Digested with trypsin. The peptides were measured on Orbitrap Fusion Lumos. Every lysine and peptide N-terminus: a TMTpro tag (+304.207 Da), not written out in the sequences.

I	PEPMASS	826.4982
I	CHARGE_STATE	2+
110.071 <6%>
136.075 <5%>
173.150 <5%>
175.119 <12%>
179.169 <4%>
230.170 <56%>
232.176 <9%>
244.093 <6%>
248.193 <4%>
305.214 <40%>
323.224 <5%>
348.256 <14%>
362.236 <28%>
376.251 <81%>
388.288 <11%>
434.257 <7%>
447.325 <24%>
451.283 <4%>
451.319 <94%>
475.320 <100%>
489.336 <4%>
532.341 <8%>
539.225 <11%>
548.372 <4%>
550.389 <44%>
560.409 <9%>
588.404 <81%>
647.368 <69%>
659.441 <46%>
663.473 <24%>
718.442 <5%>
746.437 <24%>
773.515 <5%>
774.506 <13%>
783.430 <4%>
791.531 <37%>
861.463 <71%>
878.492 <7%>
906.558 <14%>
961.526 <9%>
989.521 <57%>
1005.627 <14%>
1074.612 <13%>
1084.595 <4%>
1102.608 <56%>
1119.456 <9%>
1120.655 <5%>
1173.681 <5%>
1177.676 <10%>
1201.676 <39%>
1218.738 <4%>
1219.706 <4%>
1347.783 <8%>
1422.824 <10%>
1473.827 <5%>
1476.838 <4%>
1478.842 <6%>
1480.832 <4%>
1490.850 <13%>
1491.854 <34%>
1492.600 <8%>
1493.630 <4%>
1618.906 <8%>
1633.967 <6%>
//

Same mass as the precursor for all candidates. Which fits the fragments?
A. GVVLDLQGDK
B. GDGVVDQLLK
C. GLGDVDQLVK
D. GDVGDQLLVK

GLGDVDQLVK, candidate C.

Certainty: firm, 99%
Annotation: 451.319 [y1], 550.389 [y2], 663.473 [y3], 791.531 [y4], 906.558 [y5], 1005.627 [y6], 1120.655 [y7], 1177.676 [y8], 362.236 [b1], 475.320 [b2], 532.341 [b3], 647.368 [b4], 746.437 [b5], 861.463 [b6], 989.521 [b7], 1102.608 [b8], 1201.676 [b9], 774.506 [y4-NH3], 1084.595 [b8-H2O], 447.325 [a2], 718.442 [a5], 961.526 [a7], 1074.612 [a8], 1173.681 [a9], 244.093 [internal DQ], 305.214 [tag ion]